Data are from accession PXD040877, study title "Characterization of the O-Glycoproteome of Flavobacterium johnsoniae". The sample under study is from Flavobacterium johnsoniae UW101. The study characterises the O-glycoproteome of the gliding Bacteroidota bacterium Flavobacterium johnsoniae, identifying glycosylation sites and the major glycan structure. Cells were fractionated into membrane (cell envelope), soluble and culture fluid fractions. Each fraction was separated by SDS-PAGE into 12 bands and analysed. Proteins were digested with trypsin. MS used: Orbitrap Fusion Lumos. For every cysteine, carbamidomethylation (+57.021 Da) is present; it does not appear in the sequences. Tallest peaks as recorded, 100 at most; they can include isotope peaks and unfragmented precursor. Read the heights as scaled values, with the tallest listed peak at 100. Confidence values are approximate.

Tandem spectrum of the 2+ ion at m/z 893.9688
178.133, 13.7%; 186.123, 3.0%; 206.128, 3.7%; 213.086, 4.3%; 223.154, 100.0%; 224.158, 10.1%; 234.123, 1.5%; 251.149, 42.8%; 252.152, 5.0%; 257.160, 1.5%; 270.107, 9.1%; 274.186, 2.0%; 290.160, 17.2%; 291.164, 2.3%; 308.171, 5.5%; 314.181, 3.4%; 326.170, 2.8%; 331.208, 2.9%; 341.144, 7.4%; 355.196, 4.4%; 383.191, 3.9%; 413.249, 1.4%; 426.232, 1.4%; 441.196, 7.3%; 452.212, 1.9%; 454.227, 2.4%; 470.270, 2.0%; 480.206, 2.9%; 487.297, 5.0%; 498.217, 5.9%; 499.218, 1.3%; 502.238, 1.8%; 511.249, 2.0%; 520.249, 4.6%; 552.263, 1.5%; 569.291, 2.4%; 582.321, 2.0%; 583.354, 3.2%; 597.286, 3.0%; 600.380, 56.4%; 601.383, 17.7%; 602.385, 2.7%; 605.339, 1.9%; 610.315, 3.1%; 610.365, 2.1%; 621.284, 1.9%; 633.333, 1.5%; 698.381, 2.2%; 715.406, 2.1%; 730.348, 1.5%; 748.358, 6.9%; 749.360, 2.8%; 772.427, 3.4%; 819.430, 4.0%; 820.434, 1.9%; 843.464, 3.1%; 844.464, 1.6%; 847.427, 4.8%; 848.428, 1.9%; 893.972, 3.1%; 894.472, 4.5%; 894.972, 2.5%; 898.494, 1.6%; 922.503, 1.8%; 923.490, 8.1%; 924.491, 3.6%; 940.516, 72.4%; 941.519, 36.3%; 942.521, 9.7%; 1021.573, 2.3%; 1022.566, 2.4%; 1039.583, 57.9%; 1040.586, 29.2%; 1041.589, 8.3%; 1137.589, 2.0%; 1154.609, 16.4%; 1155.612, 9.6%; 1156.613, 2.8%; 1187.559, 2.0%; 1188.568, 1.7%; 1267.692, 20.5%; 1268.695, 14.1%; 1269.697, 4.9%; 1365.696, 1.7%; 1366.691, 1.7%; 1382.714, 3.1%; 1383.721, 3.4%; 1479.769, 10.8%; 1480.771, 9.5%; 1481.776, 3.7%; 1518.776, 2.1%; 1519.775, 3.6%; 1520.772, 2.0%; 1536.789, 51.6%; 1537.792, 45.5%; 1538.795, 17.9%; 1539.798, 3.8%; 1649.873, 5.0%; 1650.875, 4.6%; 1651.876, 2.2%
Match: HIGPDLDVPAGDIGVGAR[Dimethyl] (0.90)
Mods: dimethylation on R18
Chemical formula: C78H127N23O25
Error: -8.0 ppm
Bonds covered: 15 of 17
Protein's organism: Flavobacterium johnsoniae
Residues the ladder does not order: G14-V15, A17-R18
Peak labels: y(2)+ (274.186), y(3)+ (331.208), y(5)+ (487.297), y(6)+ (600.380), y(7)+ (715.406), y(8)+ (772.427), y(9)+ (843.464), y(10)+ (940.516), y(11)+ (1039.583), y(12)+ (1154.609), y(13)+ (1267.692), y(14)+ (1382.714), y(15)+ (1479.769), y(16)+ (1536.789), y(17)+ (1649.873), b(2)+ (251.149), b(3)+ (308.171), b(5)+ (520.249), b(6)+ (633.333), b(7)+ (748.358), b(8)+ (847.427), b(12)+ (1187.559), y(1)-NH3+ (186.123), y(2)-NH3+ (257.160), y(3)-NH3+ (314.181), y(4)-NH3+ (413.249), y(5)-NH3+ (470.270), y(6)-NH3+ (583.354), y(7)-NH3+ (698.381), y(10)-H2O+ (922.503), y(10)-NH3+ (923.490), y(11)-H2O+ (1021.573), y(11)-NH3+ (1022.566), y(12)-NH3+ (1137.589), y(12)-NH3++ (569.291), y(14)-NH3+ (1365.696), y(16)-H2O+ (1518.776), y(16)-NH3+ (1519.775), b(3)-H2O+ (290.160), b(5)-H2O+ (502.238), b(7)-H2O+ (730.348), a(2)+ (223.154), a(6)+ (605.339), a(8)+ (819.430), precursor++ (893.972), internal PD (213.086), internal GPD (270.107), internal PDL (326.170), internal PAGD (341.144), internal IGPD (383.191), internal PDLD (441.196), internal PAGDI (454.227), internal PAGDIG (511.249), a(2)+ M+1 (224.158), b(2)+ M+1 (252.152), b(3)-H2O+ M+1 (291.164), y(6)+ M+1 (601.383), y(6)+ M+2 (602.385), b(7)+ M+1 (749.360), a(8)+ M+1 (820.434), y(9)+ M+1 (844.464), b(8)+ M+1 (848.428), precursor++ M+1 (894.472), precursor++ M+2 (894.972), y(10)-NH3+ M+1 (924.491), y(10)+ M+1 (941.519), y(10)+ M+2 (942.521), y(11)+ M+1 (1040.586), y(11)+ M+2 (1041.589), y(12)+ M+1 (1155.612), y(12)+ M+2 (1156.613), b(12)+ M+1 (1188.568), y(13)+ M+1 (1268.695), y(13)+ M+2 (1269.697), y(14)-NH3+ M+1 (1366.691), y(14)+ M+1 (1383.721), y(15)+ M+1 (1480.771), y(15)+ M+2 (1481.776), y(16)-NH3+ M+1 (1520.772), y(16)+ M+1 (1537.792), y(16)+ M+2 (1538.795), y(16)+ M+3 (1539.798), y(17)+ M+1 (1650.875), y(17)+ M+2 (1651.876)